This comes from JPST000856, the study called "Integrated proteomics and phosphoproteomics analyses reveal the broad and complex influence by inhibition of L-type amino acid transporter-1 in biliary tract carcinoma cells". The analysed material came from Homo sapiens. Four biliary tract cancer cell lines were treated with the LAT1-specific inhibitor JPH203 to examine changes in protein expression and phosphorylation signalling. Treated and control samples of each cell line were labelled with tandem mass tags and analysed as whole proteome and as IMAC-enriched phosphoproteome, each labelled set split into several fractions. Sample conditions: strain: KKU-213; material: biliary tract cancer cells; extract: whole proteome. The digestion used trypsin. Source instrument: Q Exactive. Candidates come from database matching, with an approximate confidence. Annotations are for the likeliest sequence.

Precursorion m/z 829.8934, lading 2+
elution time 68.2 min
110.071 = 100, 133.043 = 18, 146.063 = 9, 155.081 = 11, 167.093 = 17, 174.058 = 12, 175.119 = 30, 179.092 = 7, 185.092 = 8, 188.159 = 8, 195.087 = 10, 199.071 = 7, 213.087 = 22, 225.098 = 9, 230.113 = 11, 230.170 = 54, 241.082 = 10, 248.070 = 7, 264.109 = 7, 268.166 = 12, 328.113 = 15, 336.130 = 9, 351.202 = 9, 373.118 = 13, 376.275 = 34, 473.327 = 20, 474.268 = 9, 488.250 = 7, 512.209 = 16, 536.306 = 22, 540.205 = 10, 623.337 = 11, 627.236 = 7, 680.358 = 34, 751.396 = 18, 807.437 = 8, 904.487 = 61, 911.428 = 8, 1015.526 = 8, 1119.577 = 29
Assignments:
175.119	y1
474.268	y4
807.437	y7
904.487	y8
1119.577	y10
540.205	b5
627.236	b6
1015.526	y9-NH3
241.082	b2-H2O
328.113	b3-H2O
512.209	a5
268.166	int. PGL
488.250	int. PGLYG
110.071	immonium H
Match: [+42.0106]-SESGHSQPGLYGIER (very likely)
PTMs: acetylation on the N-terminus
Formula: C70H107N21O26
Precursor error: +1.6 ppm
Matched intensity: 45%
Bonds covered: 6 of 14
Taxon: Homo sapiens
Neutral mass: 1657.772 Da
Order taken from the database: S1-H5, G9-Y11, G12-E14